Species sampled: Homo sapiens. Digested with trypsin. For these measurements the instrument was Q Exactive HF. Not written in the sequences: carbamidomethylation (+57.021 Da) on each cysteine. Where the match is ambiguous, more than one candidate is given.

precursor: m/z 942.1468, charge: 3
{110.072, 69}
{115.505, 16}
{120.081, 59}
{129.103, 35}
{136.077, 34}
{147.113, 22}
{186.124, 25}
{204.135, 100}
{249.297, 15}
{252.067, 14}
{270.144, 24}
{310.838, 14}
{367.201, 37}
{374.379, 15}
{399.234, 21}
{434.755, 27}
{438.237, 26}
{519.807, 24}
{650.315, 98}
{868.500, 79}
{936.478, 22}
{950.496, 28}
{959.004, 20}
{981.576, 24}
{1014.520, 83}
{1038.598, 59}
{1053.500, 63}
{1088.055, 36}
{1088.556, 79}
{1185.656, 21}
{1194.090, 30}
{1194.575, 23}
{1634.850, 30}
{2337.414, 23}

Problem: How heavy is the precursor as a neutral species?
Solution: Mass (neutral) 2823.419 Da, computed as (m/z − 1.00728) × 3.

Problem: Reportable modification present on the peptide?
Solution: Nope.

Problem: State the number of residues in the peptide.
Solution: Peptide length = 29 residues.

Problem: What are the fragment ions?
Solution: immonium H (110.072), immonium F (120.081), y1-H2O (129.103), immonium Y (136.077), y1 (147.113), y2-H2O (186.124), y2 (204.135), y3 (367.201), b9++ (399.234), b10++ (434.755), y4 (438.237), b12++ (519.807), y6 (650.315), b10 (868.500), precursor-NH3+++ (936.478), b21++ (950.496), b11 (981.576), b22++ (1014.520), b12 (1038.598), y10 (1053.500), b23++ (1088.055), b23++ M+1 (1088.556), b13 (1185.656), b25++ (1194.090), b18 (1634.850)

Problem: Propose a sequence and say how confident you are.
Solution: RLGALSGAAALGFASYGAHGAQFPDAYGK
How sure: very strong
Not ruled out: n/a

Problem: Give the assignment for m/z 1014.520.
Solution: The m/z 1014.520 peak is b22++, meaning the first 22 residues (RLGALSGAAALGFASYGAHGAQ), charge 2+.

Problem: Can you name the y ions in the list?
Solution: y1, y2, y3, y4, y6 and y10.

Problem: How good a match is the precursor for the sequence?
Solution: The expected m/z is 942.1437, making the error +3.3 ppm.